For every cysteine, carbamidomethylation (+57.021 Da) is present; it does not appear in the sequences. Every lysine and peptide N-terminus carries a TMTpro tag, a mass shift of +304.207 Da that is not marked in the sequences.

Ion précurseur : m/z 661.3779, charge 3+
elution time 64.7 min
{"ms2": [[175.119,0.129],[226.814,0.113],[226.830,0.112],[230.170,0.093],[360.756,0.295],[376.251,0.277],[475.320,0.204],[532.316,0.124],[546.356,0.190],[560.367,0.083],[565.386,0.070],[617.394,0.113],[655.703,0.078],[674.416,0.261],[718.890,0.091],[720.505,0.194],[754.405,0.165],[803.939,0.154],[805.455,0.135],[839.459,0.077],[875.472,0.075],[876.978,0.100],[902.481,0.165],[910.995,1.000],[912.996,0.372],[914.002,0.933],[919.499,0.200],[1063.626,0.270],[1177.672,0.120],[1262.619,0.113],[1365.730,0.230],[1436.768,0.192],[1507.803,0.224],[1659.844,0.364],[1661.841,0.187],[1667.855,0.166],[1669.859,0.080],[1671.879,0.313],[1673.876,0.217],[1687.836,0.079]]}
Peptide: AVAAGMNPMDLKR (confidence 0.99)
Mods: only the fixed ones | Calculated mass: 1981.1098 Da | Mass error: +1.0 ppm | Share of listed intensity explained: 45% | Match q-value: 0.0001 | Neutral mass: 1981.112 Da | Residues the ladder does not order: P8-D10, L11-K12
Fragment matches:
175.12 y(1)
360.76 y(3)^2
376.25 b(1)
475.32 b(2)
532.32 y(6)^2
546.36 b(3)
617.39 b(4)
655.70 precursor-NH3^3
674.42 b(5)
718.89 y(10)^2
720.51 y(3)
754.41 y(11)^2
803.94 y(12)^2
805.46 b(6)
919.50 b(7)
1063.63 y(6)
1177.67 y(7)
1262.62 b(10)
1365.73 y(9)
1436.77 y(10)
1507.80 y(11)

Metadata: Cleavage enzyme: trypsin. Instrument: Orbitrap Fusion Lumos.